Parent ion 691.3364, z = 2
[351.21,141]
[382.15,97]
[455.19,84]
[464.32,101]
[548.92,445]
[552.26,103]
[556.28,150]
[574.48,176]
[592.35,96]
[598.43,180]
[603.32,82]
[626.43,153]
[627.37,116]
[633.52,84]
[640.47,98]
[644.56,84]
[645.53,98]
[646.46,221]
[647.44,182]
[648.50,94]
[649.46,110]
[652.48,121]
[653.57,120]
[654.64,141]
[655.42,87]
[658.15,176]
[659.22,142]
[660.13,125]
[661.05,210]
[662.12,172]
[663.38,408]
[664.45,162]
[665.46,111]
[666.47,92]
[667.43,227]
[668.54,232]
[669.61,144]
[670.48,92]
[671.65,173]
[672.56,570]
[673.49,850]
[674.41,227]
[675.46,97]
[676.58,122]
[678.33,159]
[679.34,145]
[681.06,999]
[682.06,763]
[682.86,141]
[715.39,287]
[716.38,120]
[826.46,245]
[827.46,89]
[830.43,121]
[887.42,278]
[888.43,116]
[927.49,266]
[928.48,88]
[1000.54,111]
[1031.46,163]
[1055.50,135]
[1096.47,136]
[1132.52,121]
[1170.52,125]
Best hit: (+26.02)-NADQTYAQIGFK [85%]
Theoretical neutral mass: 1380.6674 Da
Share of listed intensity explained: 18%
Bond coverage: 8 of 11
Observed mass: 1380.658 Da
Order not fixed by the main ion series: N1-A2, G10-K12
Peak assignments: {"y3": 351.21, "b4": 455.19, "y4": 464.32, "b5": 556.28, "y5": 592.35, "y6": 663.38, "y6+i": 664.45, "y7": 826.46, "y7+i": 827.46, "y8": 927.49, "y8+i": 928.48, "b9": 1031.46, "y9": 1055.50, "y10": 1170.52}

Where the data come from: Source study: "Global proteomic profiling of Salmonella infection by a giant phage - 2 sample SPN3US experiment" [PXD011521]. Enzyme used for proteolysis: trypsin. The instrument in this experiment was LTQ Orbitrap Velos. MS2 resolution: low (0.5 m/z tolerance).